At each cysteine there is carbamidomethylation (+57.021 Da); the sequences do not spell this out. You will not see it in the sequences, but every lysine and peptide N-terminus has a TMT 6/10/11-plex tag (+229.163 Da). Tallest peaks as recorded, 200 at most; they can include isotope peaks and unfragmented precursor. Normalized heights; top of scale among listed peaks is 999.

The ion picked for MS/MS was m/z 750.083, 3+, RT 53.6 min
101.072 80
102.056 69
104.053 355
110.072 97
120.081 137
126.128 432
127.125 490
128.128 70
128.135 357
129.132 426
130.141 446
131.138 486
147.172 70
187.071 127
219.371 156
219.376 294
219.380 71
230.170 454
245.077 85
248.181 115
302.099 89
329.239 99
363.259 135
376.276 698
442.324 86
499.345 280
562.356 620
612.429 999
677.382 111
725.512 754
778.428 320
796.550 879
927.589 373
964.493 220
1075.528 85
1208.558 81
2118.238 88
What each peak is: y1+ +K 376.276, y2+ +W 562.356, y3+ +D 677.382, y4+ +T 778.428, y6+ +GE 964.493, y8+ +DE 1208.558, b1+ +V 329.239, b2+ +L 442.324, b3+ +G 499.345, b4+ +I 612.429, b5+ +L 725.512, b6+ +A 796.550, b7+ +M 927.589, y7-H2O+ 1075.528, internal-EG 187.071, internal-DE 245.077, internal-DEG 302.099, immonium E 102.056, immonium M 104.053, whole tag 230.170, reporter ion 126.128, reporter ion 127.125, reporter ion 128.128, reporter ion 128.135, reporter ion 129.132, reporter ion 130.141, reporter ion 131.138
Call: VLGILAMIDEGETDWK
Assignment confidence: very high
PTMs: only the fixed ones
Chemical formula: C96[13C]8H168N20[15N]2O30S
Calculated monoisotopic mass: 2247.2227 Da
Intensity explained: 88%
Backbone bonds with an ion: 13 of 15
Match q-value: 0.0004
Protein match: Inorganic pyrophosphatase (PPA1, Q15181)
Organism: Homo sapiens
Observed mass: 2247.227 Da
Order not fixed by the main ion series: D9-E10, G11-E12

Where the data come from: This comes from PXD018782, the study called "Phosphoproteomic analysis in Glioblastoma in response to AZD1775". The sample was prepared from Homo sapiens. Digestion enzyme: trypsin. Which fragmentation method? HCD.